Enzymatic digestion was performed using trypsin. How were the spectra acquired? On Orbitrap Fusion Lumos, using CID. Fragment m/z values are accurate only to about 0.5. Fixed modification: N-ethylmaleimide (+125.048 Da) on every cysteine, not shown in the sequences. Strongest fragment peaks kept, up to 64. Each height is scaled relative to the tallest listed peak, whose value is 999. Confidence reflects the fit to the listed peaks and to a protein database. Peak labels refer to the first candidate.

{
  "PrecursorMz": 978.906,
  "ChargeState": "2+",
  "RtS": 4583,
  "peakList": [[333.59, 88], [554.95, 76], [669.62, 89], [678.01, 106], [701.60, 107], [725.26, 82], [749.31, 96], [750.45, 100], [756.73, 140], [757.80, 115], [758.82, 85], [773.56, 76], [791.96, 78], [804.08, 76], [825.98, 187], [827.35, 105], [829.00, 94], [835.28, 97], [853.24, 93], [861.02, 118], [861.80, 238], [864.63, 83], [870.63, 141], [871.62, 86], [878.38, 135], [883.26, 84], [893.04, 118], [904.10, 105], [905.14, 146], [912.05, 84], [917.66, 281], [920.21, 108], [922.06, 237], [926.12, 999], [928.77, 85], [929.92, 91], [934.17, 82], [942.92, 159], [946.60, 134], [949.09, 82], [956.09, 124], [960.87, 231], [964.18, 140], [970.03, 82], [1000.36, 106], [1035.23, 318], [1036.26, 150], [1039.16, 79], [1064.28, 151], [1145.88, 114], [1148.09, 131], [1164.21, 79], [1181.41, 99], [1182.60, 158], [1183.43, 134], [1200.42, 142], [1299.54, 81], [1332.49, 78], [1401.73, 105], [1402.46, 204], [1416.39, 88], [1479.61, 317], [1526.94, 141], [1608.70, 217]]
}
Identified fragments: y7+ = 893.04; y8+ = 964.18; y9+ = 1035.23; y10+ = 1148.09; b6+ = 678.01; b8+ = 922.06; b10+ = 1064.28; b12+ = 1332.49; b13+ = 1479.61; b14+ = 1608.70; b16++ = 926.12; b7-NH3+ = 791.96; b8-H2O+ = 904.10; b8-NH3+ = 905.14; y15++ or b15++ = 861.80; parent-H2O++ = 970.03; y9+ isotope = 1036.26
Putative peptide: AYAQEDMIAAHMFENES
Probability: 99%
Elemental formula: C83H121N21O30S2
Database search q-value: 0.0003
Observed mass: 1955.797 Da
Stretches of unproven order: A1-D6, H11-M12, N15-E16